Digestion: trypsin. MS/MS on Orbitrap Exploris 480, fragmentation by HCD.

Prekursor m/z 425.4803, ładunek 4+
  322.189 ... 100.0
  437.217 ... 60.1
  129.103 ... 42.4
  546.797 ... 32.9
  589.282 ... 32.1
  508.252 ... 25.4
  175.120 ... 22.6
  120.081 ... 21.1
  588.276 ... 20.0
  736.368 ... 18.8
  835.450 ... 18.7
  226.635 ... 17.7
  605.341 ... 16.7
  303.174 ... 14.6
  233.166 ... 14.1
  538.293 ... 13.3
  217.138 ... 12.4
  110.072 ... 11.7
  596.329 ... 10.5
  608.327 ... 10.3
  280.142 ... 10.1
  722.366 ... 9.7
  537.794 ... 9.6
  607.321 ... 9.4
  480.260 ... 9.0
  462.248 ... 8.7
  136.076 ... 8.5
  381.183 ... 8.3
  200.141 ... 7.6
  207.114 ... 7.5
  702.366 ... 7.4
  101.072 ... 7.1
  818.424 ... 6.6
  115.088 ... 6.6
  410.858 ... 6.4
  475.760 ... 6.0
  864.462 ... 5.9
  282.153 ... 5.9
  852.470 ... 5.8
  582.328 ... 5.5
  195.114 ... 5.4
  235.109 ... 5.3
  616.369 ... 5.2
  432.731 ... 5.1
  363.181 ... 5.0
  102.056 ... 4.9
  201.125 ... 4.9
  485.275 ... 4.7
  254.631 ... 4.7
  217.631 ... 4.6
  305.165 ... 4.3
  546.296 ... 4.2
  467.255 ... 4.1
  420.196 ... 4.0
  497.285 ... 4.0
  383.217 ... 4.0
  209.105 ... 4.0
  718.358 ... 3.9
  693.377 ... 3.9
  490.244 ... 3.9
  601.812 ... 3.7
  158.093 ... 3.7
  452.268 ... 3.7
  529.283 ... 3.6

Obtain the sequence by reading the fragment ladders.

With m/z 425.4803 and charge 4+, the precursor has a neutral mass of 1697.892 Da.

y series (read from the C-terminus; start 19.018, water plus a proton):
y1 175.120: +156.102 = R
y2 322.189: +147.069 = F
y3 437.217: +115.028 = D
y4 508.252: +71.035 = A
y5 607.321: +99.069 = V
y6 736.368: +129.047 = E
y7 864.462: +128.094 = K
Subtracting the last y ion from MH+: 834.44 = an open gap

b series, read from the N-terminus, beginning at a proton (1.007):
b? 280.142: +279.135 = an open gap
b? 480.260: +200.118 = a gap consistent with L/I + S, or T + V
b? 608.327: +128.067 = Q
b? 722.366: +114.039 = N
b? 835.450: +113.084 = L/I

Putting the steps together: <gap 279.135><gap 200.118>QNLKEVADFR. This is not a full sequence. L stands for leucine or isoleucine, which have the same mass.

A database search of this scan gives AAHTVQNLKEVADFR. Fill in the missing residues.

279.135: AAH, 279.133 by calculation
200.118: TV, 200.116 by calculation
The peptide's calculated mass is 1697.885 Da.

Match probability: 0.99
Assignments: {"y2": 322.189, "y3": 437.217, "b10++": 546.797, "y4": 508.252, "y1": 175.120, "immonium F": 120.081, "y6": 736.368, "b8": 835.450, "immonium H": 110.072, "b11++": 596.329, "b6": 608.327, "b3": 280.142, "b7": 722.366, "b10-H2O++": 537.794, "y5": 607.321, "b5": 480.260, "b5-H2O": 462.248, "immonium Q": 101.072, "b8-NH3": 818.424, "a2": 115.088, "y7": 864.462, "y7++": 432.731, "b4-H2O": 363.181, "immonium E": 102.056, "internal TV": 201.125, "internal NLKE": 485.275, "y4++": 254.631, "y2-NH3": 305.165, "y9++": 546.296, "y3-NH3": 420.196, "internal AH": 209.105, "y6-H2O": 718.358, "y4-H2O": 490.244, "y10-NH3++": 601.812, "y1-NH3": 158.093}